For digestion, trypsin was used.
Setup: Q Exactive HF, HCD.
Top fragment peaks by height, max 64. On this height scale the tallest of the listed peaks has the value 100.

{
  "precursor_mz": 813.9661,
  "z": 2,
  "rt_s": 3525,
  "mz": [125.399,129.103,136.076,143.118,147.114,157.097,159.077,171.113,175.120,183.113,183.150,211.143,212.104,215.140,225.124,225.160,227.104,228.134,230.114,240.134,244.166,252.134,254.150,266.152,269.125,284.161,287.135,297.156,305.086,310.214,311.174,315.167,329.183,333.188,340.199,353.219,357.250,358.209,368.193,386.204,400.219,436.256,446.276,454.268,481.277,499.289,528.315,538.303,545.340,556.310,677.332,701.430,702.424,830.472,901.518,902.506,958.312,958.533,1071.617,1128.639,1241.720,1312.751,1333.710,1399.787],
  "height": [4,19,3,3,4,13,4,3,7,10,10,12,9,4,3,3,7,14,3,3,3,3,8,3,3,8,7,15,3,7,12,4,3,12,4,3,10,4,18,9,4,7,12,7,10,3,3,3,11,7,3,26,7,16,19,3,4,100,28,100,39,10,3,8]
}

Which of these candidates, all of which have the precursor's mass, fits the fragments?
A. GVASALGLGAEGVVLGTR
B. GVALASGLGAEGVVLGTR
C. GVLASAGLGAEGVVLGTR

A, which is GVASALGLGAEGVVLGTR.

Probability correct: 0.99
Ions assigned:
129.103 → a2
143.118 → internal VA-CO
157.097 → b2
159.077 → internal AS
171.113 → internal VA
175.120 → y1
212.104 → internal ASA-H2O
228.134 → b3
230.114 → internal ASA
297.156 → b4-H2O
315.167 → b4
329.183 → internal VASA
333.188 → y3
358.209 → a5
368.193 → b5-H2O
386.204 → b5
446.276 → y4
481.277 → b6-H2O
499.289 → b6
528.315 → y5-NH3
538.303 → b7-H2O
545.340 → y5
556.310 → b7
701.430 → y7
830.472 → y8
901.518 → y9
958.533 → y10
1071.617 → y11
1128.639 → y12
1241.720 → y13
1312.751 → y14
1399.787 → y15